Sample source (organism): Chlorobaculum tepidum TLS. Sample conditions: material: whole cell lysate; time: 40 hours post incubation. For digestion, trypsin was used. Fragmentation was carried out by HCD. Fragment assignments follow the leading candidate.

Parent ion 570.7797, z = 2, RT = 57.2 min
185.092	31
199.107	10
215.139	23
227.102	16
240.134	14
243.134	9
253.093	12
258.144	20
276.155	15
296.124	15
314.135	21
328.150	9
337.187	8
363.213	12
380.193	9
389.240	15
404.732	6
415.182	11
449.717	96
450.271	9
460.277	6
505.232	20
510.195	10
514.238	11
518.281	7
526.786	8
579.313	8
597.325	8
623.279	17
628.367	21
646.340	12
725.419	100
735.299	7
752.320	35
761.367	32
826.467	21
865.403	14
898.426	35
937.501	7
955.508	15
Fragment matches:
276.155 y2
389.240 y3
518.281 y4
646.340 y5
761.367 y6
898.426 y7
449.717 y7 2+
514.238 y8 2+
243.134 b2
380.193 b3
623.279 b5
752.320 b6
865.403 b7
258.144 y2-H2O
505.232 y8-H2O 2+
735.299 b6-NH3
215.139 a2
253.093 HD internal
510.195 EHDQ internal
Ranking:
1) LEHDQELEK (prob. 0.99)
PTMs: none
Calculated monoisotopic mass: 1139.5459 Da
Share of listed intensity explained: 53%
Bond coverage: 7 of 8
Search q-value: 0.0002
Organism: Chlorobaculum tepidum
Termini: one end was not made by the enzyme